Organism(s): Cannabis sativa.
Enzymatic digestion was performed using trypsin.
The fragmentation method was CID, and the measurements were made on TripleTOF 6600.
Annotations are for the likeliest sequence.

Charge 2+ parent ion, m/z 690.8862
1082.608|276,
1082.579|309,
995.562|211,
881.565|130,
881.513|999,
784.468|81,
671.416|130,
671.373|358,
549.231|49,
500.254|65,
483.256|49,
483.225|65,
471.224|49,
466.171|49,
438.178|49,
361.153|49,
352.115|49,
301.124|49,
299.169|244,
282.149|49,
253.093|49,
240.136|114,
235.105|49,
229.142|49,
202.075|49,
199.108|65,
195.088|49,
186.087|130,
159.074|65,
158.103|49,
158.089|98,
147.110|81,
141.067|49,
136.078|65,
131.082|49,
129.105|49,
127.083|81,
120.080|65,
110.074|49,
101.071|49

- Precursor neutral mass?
  M = (m/z − 1.00728) × 2 = 1379.758 Da.

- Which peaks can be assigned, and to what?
    881.513 y8
  671.373 y6
  1082.608 y10
  299.169 b3
  995.562 y9
  186.087 b2
  158.089 a2
  784.468 y7
  483.225 b5-NH3
  500.254 b5
  282.149 b3-NH3

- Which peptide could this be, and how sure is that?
  #1 NALSNPLPNTLAR	99%

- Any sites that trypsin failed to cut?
  Missed sites: 0.

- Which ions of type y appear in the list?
  y6, y7, y8, y9 and y10.

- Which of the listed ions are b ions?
  b2, b3 and b5.

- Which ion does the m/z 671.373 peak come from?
  Peak at m/z 671.373, assigned y6: the last 6 residues (PNTLAR), charge 1+.